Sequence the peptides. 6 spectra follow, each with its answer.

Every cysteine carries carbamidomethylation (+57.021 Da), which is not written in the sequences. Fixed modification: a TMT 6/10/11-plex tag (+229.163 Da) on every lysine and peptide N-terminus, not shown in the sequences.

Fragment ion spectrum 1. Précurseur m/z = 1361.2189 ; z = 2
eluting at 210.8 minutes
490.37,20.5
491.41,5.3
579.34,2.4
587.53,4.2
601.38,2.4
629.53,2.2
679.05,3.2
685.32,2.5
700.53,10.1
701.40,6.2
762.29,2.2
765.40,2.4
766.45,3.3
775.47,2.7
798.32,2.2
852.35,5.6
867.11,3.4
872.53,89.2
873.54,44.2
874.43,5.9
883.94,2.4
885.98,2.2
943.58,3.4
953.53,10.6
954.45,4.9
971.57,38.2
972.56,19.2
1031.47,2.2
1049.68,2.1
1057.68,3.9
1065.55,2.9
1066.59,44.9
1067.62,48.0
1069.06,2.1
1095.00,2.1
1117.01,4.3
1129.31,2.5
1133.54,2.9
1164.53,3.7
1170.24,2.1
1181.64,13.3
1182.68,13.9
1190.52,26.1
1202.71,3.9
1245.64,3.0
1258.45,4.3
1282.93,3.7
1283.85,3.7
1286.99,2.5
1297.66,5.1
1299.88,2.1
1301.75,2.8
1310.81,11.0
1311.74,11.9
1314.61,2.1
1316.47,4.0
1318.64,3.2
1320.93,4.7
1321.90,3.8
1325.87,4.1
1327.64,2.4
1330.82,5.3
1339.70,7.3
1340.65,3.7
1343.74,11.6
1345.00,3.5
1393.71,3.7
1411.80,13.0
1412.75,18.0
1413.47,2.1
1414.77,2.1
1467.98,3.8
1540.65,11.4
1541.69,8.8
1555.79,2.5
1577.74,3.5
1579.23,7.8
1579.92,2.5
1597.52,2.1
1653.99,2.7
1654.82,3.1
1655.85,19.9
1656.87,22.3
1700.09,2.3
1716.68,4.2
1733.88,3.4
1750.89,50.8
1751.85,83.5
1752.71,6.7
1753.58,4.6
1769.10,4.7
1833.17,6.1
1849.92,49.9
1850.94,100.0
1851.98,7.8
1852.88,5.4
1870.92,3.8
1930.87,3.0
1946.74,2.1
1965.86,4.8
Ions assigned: 490.37 (b(2)) | 491.41 (b(2) iso1) | 579.34 (y(4)) | 587.53 (b(3)) | 700.53 (b(4)) | 765.40 (y(5)) | 852.35 (y(6)) | 872.53 (b(6)) | 873.54 (b(6) iso1) | 943.58 (a(7)) | 953.53 (y(7)) | 954.45 (y(7) iso1) | 971.57 (b(7)) | 972.56 (b(7) iso1) | 1066.59 (y(8)) | 1181.64 (y(9) or b(9)) | 1190.52 (y(20)²⁺) | 1310.81 (b(10)) | 1393.71 (y(11)-H2O) | 1411.80 (b(11) or y(11)) | 1540.65 (y(12)) | 1541.69 (y(12) iso1) | 1655.85 (b(13)) | 1656.87 (b(13) iso1) | 1733.88 (y(14)-NH3) | 1750.89 (y(14)) | 1769.10 (b(14)) | 1849.92 (y(15))
Match: IFPIGDVPLETEDLTSWLYQR
Confidence: confident, 99%
Modified residues: only the fixed ones; Protein: Acyl-CoA:lysophosphatidylglycerol acyltransferase 1 (Lpgat1, Q91YX5)

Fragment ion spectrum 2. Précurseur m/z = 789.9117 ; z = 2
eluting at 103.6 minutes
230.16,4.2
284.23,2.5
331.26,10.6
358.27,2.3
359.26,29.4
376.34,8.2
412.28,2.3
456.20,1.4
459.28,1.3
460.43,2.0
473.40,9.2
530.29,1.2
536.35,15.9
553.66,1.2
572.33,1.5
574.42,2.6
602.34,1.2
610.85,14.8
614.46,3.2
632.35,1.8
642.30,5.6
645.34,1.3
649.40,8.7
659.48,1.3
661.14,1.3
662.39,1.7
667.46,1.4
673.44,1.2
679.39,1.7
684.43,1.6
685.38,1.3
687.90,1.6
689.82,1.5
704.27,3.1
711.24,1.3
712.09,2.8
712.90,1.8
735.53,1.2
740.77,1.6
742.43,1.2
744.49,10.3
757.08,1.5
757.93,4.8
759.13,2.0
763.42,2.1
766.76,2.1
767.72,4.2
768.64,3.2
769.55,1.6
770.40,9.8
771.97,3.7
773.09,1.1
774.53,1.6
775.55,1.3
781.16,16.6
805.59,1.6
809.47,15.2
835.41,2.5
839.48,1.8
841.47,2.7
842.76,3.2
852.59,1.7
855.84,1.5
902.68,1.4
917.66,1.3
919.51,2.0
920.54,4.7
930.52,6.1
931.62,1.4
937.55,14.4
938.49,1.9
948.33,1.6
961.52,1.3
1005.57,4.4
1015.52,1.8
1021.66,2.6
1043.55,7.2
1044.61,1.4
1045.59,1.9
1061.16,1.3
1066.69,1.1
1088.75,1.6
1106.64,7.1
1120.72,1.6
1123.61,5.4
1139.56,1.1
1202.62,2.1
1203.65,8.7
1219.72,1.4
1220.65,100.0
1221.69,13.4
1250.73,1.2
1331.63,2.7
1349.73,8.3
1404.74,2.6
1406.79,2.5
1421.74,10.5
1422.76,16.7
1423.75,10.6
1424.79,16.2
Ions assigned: 331.26 (a(1)) | 358.27 (y(1)-H2O) | 359.26 (b(1)) | 376.34 (y(1)) | 536.35 (y(2)) | 610.85 (y(7)²⁺) | 614.46 (a(3)) | 642.30 (b(3)) | 649.40 (y(3)) | 770.40 (b(4)) | 781.16 (parent-H2O²⁺) | 809.47 (y(4)) | 919.51 (y(5)-H2O) | 920.54 (y(5)-NH3) | 930.52 (b(5)) | 931.62 (b(5) iso1) | 937.55 (y(5)) | 938.49 (y(5) iso1) | 1043.55 (b(6)) | 1044.61 (b(6) iso1) | 1106.64 (y(6)-NH3) | 1123.61 (y(6)) | 1202.62 (y(7)-H2O) | 1203.65 (b(7) or y(7)-NH3) | 1220.65 (y(7)) | 1221.69 (y(7) iso1)
Match: EPWQCICK
Confidence: confident, 99%
Modified residues: only the fixed ones; Protein: Protein delta homolog 1 (Dlk1, Q09163)

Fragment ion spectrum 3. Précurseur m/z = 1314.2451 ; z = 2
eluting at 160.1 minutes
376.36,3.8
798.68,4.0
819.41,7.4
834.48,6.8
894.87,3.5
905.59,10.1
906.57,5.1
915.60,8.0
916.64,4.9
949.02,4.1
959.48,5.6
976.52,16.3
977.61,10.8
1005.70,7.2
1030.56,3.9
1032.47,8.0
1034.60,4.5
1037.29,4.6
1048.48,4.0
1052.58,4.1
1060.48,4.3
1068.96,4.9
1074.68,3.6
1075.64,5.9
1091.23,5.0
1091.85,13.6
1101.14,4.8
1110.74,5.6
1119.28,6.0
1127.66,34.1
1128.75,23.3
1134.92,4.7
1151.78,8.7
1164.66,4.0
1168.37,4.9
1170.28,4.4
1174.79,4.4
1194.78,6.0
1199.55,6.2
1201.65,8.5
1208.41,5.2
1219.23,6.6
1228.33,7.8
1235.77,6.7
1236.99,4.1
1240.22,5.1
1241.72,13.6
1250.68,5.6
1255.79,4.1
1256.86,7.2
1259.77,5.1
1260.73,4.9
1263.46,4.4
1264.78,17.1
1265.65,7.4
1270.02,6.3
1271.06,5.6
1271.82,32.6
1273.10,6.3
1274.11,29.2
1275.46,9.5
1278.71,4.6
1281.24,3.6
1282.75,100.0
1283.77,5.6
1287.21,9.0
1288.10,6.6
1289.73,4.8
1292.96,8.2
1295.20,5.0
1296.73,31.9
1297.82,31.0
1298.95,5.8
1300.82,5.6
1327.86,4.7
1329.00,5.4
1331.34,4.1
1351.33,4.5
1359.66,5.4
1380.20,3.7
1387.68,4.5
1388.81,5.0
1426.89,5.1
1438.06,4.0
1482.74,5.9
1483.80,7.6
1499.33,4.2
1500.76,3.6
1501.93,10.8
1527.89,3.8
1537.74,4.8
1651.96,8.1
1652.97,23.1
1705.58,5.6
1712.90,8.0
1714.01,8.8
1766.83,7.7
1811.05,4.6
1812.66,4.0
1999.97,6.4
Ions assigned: 376.36 (y(1)) | 905.59 (b(7)) | 906.57 (b(7) iso1) | 915.60 (y(6)) | 916.64 (y(6) iso1) | 976.52 (b(8)) | 977.61 (b(8) iso1) | 1030.56 (y(7)) | 1110.74 (y(8)-NH3) | 1127.66 (y(8)) | 1128.75 (y(8) iso1) | 1201.65 (b(10)) | 1282.75 (b(11)-H2O) | 1300.82 (b(11)) | 1327.86 (y(10)) | 1387.68 (b(12)) | 1426.89 (y(11)) | 1482.74 (b(13)-H2O) | 1483.80 (b(13)-NH3) | 1500.76 (b(13)) | 1651.96 (y(13)) | 1712.90 (b(15)) | 1714.01 (b(15) iso1)
Match: APSFSVSAPQVSIPDVNVNLK
Confidence: probable, 90%
Modified residues: only the fixed ones; Protein: AHNAK nucleoprotein (Ahnak, E9Q616)

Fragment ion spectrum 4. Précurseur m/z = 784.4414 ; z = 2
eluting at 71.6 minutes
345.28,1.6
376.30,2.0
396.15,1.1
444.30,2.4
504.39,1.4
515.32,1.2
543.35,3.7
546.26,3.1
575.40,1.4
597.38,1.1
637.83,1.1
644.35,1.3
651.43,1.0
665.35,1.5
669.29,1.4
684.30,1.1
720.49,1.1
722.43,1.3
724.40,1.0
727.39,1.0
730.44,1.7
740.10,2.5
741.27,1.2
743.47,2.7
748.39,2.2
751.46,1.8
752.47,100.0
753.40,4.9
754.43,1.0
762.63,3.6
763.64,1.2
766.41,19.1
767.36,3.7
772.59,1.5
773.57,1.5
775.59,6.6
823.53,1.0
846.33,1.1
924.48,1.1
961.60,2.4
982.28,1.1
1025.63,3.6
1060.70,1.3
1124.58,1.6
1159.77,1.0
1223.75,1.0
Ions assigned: 376.30 (y(1)) | 444.30 (b(2)) | 543.35 (b(3)) | 775.59 (parent-H2O²⁺) | 1025.63 (y(8))
Match: DVVTTTM[+15.9949]AGAK
Confidence: probable, 90%
Modified residues: oxidation on M7; Protein: Perilipin-2 (Plin2, P43883)

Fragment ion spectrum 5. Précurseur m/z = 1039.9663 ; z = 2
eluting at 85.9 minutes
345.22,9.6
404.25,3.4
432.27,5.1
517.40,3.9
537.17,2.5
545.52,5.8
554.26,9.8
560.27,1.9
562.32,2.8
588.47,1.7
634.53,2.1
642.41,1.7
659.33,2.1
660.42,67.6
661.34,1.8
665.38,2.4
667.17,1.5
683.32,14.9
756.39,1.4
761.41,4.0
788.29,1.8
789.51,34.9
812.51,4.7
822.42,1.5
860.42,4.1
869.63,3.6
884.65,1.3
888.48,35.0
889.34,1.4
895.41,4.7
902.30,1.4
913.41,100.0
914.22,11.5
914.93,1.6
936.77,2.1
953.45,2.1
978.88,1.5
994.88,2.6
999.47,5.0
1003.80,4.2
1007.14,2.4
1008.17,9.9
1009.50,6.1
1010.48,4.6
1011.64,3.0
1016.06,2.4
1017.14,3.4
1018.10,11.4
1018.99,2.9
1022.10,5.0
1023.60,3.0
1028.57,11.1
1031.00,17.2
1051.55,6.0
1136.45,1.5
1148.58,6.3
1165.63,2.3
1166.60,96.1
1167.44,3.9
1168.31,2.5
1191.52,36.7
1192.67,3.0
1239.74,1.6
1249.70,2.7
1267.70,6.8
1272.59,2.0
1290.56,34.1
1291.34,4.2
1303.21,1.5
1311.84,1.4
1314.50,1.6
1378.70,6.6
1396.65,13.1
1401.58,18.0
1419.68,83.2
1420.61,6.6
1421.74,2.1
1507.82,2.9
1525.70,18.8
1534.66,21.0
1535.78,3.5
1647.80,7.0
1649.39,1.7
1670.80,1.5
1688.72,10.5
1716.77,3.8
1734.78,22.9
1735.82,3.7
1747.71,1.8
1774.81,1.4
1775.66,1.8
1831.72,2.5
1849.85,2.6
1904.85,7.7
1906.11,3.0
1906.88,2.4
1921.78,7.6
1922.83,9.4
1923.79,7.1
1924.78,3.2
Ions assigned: 345.22 (b(1)) | 404.25 (a(2)) | 432.27 (b(2)) | 517.40 (a(3)) | 537.17 (y(4)-NH3) | 554.26 (y(4)) | 642.41 (b(4)-H2O) | 660.42 (b(4)) | 661.34 (b(4) iso1) | 665.38 (y(5)-H2O) | 683.32 (y(5)) | 761.41 (a(5)) | 789.51 (b(5)) | 812.51 (y(6)) | 860.42 (a(6)) | 888.48 (b(6)) | 889.34 (b(6) iso1) | 895.41 (y(7)-H2O) | 913.41 (y(7)) | 914.22 (y(7) iso1) | 1023.60 (a(7)) | 1028.57 (y(8)) | 1031.00 (parent-H2O²⁺) | 1051.55 (b(7)) | 1148.58 (b(8)-H2O) | 1166.60 (b(8)) | 1167.44 (b(8) iso1) | 1191.52 (y(9)) | 1192.67 (y(9) iso1) | 1249.70 (b(9)-H2O) | 1267.70 (b(9)) | 1272.59 (y(10)-H2O) | 1290.56 (y(10)) | 1378.70 (b(10)-H2O) | 1396.65 (b(10)) | 1401.58 (y(11)-H2O) | 1419.68 (y(11)) | 1420.61 (y(11) iso1) | 1507.82 (b(11)-H2O) | 1525.70 (b(11)) | 1534.66 (y(12)) | 1535.78 (y(12) iso1) | 1647.80 (y(13)) | 1670.80 (b(12)-H2O) | 1688.72 (b(12)) | 1716.77 (y(14)-H2O) | 1734.78 (y(14)) | 1735.82 (y(14) iso1) | 1904.85 (b(14))
Match: DSIDEVYDTEEYSER
Confidence: confident, 99%
Modified residues: only the fixed ones; Protein: CD109 antigen (Cd109, Q8R422)

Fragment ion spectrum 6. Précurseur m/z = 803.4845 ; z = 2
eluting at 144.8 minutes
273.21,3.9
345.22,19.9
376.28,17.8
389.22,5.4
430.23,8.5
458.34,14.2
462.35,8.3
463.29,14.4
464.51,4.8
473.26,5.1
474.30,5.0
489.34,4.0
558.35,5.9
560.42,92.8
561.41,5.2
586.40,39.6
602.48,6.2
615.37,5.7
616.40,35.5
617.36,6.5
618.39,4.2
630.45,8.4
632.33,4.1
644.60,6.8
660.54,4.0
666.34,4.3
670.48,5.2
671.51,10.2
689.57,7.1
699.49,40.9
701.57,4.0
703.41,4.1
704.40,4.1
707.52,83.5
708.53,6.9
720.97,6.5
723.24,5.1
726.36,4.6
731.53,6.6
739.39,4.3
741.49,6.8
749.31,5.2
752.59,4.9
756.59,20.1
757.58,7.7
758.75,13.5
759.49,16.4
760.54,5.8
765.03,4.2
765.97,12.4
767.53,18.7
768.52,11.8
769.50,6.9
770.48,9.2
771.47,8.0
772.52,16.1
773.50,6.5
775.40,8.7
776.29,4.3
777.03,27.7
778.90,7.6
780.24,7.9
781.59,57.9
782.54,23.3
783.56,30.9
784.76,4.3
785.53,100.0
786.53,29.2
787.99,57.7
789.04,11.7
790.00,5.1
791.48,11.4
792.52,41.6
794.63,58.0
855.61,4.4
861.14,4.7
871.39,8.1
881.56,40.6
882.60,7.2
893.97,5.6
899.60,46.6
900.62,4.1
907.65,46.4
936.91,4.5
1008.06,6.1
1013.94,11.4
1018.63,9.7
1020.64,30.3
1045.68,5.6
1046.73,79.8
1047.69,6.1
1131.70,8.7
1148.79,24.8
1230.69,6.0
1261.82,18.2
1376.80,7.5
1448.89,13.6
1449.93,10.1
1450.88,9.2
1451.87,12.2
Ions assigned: 345.22 (b(1)) | 376.28 (y(1)) | 430.23 (a(2)) | 458.34 (b(2)) | 463.29 (y(2)) | 558.35 (a(3)) | 560.42 (y(3)) | 561.41 (y(3) iso1) | 586.40 (b(3)) | 671.51 (a(4)) | 689.57 (y(4)-H2O) | 699.49 (b(4)) | 707.52 (y(4)) | 708.53 (y(4) iso1) | 772.52 (a(5)) | 794.63 (parent-H2O²⁺) | 881.56 (b(6)-H2O) | 899.60 (b(6)) | 900.62 (b(6) iso1) | 907.65 (y(6)) | 1018.63 (a(7)) | 1020.64 (y(7)) | 1046.73 (b(7)) | 1047.69 (b(7) iso1) | 1131.70 (y(8)-NH3) | 1148.79 (y(8)) | 1230.69 (b(9)) | 1261.82 (y(9))
Match: DIQLTVFPSK
Confidence: confident, 99%
Modified residues: only the fixed ones; Protein: Vascular cell adhesion protein 1 (Vcam1, P29533)

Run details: Origin (species): Mus musculus. Sample details: strain: NIH3T3; material: cell lysate; extract: biotinylated 20(S)-hydroxycholesterol probe pulldown; method: TMT6plex labelling, real-time search. The digesting enzyme was trypsin. The peptide ions were fragmented by CID. Low-resolution MS/MS; allow 0.5 m/z on fragment masses.